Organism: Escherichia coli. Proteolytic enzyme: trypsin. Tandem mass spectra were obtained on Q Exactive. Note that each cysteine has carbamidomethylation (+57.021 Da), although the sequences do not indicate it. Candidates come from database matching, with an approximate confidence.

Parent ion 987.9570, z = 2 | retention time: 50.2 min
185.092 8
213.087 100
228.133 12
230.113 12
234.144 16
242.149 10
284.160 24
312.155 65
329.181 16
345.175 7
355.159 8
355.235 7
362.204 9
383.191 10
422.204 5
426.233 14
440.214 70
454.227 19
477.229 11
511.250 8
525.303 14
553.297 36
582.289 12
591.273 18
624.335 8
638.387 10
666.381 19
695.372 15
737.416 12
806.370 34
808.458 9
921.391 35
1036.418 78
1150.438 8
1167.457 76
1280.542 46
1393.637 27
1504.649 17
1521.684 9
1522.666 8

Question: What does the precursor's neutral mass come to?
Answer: Mass (neutral) 1973.899 Da, computed as (m/z − 1.00728) × 2.

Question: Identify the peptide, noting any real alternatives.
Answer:
* AAPDVQLLMN(deam)DSQNDQSK - 99%

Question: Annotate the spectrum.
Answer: y2 +SK at 234.14, y3 +Q at 362.20, y4 +D at 477.23, y5 +N at 591.27, y7 +SQ at 806.37, y8 +D at 921.39, y9 +N(deam) at 1036.42, y10 +M at 1167.46, y11 +L at 1280.54, y12 +L at 1393.64, y13 +Q at 1521.68, b4 at 355.16, b5 +V at 454.23, b6 +Q at 582.29, b7 +L at 695.37, b8 +L at 808.46, y3-17 at 345.18, y10-17 at 1150.44, y13-17 at 1504.65, a5 at 426.23, int(PD-28) at 185.09, int(PD) at 213.09, int(VQ) at 228.13, int(QL) at 242.15, int(PDV) at 312.16, int(QLL) at 355.24, int(APDV) at 383.19, int(PDVQ) at 440.21, int(PDVQL) at 553.30, int(PDVQLL) at 666.38